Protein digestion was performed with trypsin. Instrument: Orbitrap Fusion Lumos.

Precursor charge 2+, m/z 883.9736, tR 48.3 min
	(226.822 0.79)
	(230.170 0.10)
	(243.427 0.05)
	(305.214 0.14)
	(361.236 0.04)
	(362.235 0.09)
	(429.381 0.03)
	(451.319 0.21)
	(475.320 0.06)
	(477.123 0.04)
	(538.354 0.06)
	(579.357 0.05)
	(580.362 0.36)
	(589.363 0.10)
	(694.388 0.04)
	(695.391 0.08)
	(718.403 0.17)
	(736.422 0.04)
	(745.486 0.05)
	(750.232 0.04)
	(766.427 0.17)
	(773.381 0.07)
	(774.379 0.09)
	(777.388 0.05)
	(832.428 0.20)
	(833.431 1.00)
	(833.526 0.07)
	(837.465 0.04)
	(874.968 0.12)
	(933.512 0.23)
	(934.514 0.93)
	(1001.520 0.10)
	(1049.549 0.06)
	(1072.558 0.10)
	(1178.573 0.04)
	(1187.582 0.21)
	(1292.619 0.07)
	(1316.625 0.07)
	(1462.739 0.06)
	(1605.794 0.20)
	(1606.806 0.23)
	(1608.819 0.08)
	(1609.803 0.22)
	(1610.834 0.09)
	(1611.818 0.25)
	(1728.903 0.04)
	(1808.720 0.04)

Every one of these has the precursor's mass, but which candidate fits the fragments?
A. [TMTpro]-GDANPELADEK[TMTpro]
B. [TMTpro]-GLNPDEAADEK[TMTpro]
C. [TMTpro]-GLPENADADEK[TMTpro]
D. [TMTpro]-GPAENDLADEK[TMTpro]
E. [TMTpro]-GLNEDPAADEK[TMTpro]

Option E, [TMTpro]-GLNEDPAADEK[TMTpro]. b and y ions matched in the spectrum: 9 for A, 14 for B, 11 for C, 9 for D and 18 for E.

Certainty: 0.99
Fragment ions: b5 at 833.43; y6 at 934.51; y2 at 580.36; y1 at 451.32; b9 at 1187.58; y4 at 766.43; b4 at 718.40; intact tag at 305.21; precursor-H2O^2 at 874.97; b7 at 1001.52; b3 at 589.36; b8 at 1072.56; b1 at 362.24; y3 at 695.39; y9 at 1292.62; b10 at 1316.63; y7 at 1049.55; b2 at 475.32; y5 at 837.47; y8 at 1178.57